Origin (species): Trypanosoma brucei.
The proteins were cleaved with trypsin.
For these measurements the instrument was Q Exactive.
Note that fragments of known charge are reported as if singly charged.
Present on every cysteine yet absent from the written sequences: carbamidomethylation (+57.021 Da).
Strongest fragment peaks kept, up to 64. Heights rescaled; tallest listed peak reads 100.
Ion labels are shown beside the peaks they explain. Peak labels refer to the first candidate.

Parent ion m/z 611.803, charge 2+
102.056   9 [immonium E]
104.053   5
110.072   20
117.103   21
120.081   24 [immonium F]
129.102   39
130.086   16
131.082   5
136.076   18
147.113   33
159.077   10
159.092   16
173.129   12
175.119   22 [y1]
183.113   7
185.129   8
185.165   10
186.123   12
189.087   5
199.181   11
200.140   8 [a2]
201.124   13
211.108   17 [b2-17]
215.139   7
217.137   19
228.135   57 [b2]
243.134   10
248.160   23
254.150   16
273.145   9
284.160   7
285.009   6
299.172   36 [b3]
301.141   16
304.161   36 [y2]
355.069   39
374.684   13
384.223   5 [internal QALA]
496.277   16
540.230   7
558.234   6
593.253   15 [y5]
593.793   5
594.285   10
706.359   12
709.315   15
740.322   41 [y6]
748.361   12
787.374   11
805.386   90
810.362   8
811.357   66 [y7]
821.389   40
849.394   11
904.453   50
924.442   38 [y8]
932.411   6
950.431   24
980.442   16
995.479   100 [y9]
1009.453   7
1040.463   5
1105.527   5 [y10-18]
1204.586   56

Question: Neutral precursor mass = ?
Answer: By the relation M = (m/z − 1.00728) × 2, M is 1221.591 Da.

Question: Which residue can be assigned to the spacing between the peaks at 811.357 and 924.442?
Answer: Observed 113.085, residue mass 113.084, matched to leucine or isoleucine (L/I).

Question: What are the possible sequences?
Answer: VQALAFSSDER [90%]

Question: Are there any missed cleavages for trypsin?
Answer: Count: 0.

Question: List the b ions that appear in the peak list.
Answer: b2 and b3.

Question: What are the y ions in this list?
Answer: y1, y2, y5, y6, y7, y8 and y9.

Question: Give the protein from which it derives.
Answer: Cilia- and flagella-associated protein 52 (Tb11.02.5550, Q384Q0), residues 113 to 123.